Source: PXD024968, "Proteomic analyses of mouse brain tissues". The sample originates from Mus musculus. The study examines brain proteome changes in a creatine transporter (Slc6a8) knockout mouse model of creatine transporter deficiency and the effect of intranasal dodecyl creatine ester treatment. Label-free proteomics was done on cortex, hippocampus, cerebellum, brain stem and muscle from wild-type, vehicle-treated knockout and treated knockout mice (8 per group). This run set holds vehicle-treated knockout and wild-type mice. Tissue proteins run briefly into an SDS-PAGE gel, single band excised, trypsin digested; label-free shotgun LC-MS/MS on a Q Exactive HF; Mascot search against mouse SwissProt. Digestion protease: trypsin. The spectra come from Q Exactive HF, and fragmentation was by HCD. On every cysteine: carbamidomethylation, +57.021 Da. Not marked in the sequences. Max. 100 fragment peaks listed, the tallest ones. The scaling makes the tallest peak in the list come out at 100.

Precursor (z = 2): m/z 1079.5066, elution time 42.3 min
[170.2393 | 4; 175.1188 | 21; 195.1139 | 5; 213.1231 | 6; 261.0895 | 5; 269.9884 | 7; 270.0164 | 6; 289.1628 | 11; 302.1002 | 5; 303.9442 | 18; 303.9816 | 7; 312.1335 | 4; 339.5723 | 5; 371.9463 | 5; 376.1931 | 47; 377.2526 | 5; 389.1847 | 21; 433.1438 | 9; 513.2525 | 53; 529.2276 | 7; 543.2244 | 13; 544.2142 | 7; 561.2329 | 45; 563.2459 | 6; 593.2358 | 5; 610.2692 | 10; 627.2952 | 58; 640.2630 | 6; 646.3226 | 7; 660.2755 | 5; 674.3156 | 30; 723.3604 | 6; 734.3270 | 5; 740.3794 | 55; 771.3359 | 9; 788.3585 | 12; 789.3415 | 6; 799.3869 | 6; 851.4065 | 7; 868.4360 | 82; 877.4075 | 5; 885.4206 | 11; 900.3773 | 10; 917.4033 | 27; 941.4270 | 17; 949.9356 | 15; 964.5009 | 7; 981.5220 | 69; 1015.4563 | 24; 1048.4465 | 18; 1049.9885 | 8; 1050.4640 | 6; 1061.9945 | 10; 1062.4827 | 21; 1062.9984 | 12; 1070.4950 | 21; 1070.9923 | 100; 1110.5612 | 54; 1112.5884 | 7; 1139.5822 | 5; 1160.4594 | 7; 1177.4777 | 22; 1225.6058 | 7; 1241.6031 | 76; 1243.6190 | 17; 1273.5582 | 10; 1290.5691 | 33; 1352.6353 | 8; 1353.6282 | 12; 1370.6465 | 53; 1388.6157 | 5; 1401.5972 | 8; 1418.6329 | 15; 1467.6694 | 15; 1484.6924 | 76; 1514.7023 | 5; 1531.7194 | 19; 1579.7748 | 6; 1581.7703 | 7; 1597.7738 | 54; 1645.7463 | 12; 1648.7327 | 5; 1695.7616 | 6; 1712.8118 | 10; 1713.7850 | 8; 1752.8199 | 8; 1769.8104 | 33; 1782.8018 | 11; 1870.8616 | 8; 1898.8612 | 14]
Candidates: {"KMEGDLNEMEIQLNHSNR": "99%"}
Mods: none
Molecular formula: C87H144N28O32S2
Error: +2.0 ppm
Intensity explained: 83%
Observed mass: 2156.999 Da
Order not fixed by the main ion series: none
Peaks accounted for: 175.1188: y1+; 261.0895: int ME; 289.1628: y2+; 302.1002: int EGD; 376.1931: y3+; 389.1847: b3+; 513.2525: y4+; 543.2244: b5-H2O+; 561.2329: b5+; 610.2692: y5-NH3+; 627.2952: y5+; 646.3226: a6+; 674.3156: b6+; 723.3604: y6-NH3+; 734.3270: y12-NH3++; 740.3794: y6+; 771.3359: b7-NH3+; 788.3585: b7+; 799.3869: y13++; 851.4065: y7-NH3+; 868.4360: y7+; 885.4206: y15++; 900.3773: b8-NH3+; 917.4033: b8+; 941.4270: y16-NH3++; 949.9356: y16++; 964.5009: y8-NH3+; 981.5220: y8+; 1015.4563: y17++; 1048.4465: b9+; 1070.4950: parent-H2O++; 1070.9923: parent-NH3++; 1110.5612: y9+; 1160.4594: b10-NH3+; 1177.4777: b10+; 1241.6031: y10+; 1290.5691: b11+; 1352.6353: y11-H2O+; 1353.6282: y11-NH3+; 1370.6465: y11+; 1401.5972: b12-NH3+; 1418.6329: b12+; 1467.6694: y12-NH3+; 1484.6924: y12+; 1531.7194: b13+; 1579.7748: y13-H2O+; 1597.7738: y13+; 1645.7463: b14+; 1695.7616: y14-NH3+; 1712.8118: y14+; 1769.8104: y15+; 1782.8018: b15+; 1898.8612: y16+